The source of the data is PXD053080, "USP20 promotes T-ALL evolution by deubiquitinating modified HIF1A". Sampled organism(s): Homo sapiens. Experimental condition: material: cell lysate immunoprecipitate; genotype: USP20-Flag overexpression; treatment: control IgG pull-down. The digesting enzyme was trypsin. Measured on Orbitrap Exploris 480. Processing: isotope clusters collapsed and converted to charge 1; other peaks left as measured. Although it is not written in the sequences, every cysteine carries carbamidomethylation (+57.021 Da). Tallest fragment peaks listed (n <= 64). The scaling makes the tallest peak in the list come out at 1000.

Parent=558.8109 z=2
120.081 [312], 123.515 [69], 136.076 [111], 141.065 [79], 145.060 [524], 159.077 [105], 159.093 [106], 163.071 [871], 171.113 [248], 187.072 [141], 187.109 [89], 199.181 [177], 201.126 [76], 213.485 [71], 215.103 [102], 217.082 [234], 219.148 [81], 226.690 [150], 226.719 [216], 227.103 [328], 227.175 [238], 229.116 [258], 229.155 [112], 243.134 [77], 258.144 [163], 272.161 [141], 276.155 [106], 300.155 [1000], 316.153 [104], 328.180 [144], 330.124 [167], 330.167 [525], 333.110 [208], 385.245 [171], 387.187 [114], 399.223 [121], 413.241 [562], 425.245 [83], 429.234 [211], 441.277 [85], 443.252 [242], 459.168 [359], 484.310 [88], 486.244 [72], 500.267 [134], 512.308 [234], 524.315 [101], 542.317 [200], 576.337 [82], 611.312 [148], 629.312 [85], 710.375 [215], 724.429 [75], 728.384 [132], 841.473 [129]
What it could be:
- ADIIVSELLGS (confidence 0.99)
Modifications: none | Molecular formula: C49H85N11O18 | Calculated monoisotopic mass: 1115.6074 Da | Backbone bonds with an ion: 7 of 10 | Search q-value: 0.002 | From protein: Protein arginine N-methyltransferase 5 (PRMT5, O14744) | Residues: 429-439 | Taxon: Homo sapiens | Termini: one end was not made by the enzyme | Stretches of unproven order: A1-D2, S6-E7, G10-S11
Assignments:
- y2, 163.071
- y3, 276.155
- b2, 187.072
- b3, 300.155
- b4, 413.241
- b5, 512.308
- b7, 728.384
- b8, 841.473
- y2-18, 145.060
- y3-18, 258.144
- y5-18, 500.267
- b7-18, 710.375
- a2, 159.077
- a3, 272.161
- a4, 385.245
- a5, 484.310
- internal LG, 171.113
- internal VS, 187.109
- internal II-28, 199.181
- internal DI-28, 201.126
- internal SE, 217.082
- internal II, 227.175
- internal DI, 229.116
- internal EL, 243.134
- internal VSE, 316.153
- internal SEL, 330.167
- internal IVSE, 429.234
- internal SELL, 443.252